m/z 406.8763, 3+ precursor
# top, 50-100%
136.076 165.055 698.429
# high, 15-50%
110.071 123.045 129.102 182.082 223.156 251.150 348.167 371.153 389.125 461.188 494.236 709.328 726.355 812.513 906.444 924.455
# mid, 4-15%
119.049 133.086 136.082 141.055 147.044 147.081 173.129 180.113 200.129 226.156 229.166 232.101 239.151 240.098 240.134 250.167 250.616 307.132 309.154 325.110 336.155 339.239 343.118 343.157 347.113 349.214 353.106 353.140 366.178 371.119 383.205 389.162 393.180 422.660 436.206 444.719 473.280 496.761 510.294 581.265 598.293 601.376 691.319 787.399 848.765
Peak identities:
y1 +Y 182.082
y4 +KSL 510.294
b2 +HL 251.150
b3 +D 366.178
b4 +Q 494.236
b5 +S 581.265
b6 +Q 709.328
b8 +KS 924.455
b3-18 348.167
b6-18 691.319
b8-18 906.444
a2 223.156
immonium H 110.071
immonium Y 136.076
Peptide: HLDQSQKSLY [0.99]
Elemental formula: C53H83N15O18
Precursor error: +2.5 ppm
Share of listed intensity explained: 39%
Protein: Zinc finger protein with KRAB and SCAN domains 5 (ZKSCAN5, Q9Y2L8)
Order not fixed by the main ion series: H1-L2, K7-S8

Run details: Sample species: Homo sapiens. Conditions of this sample: material: primary tumor tissue (rectum); clinical group: rectum adenocarcinoma; extract: HLA class I peptides (W6/32 immunoprecipitation). Which protease was used? None; the peptides were measured undigested. MS/MS acquired on Orbitrap Ascend.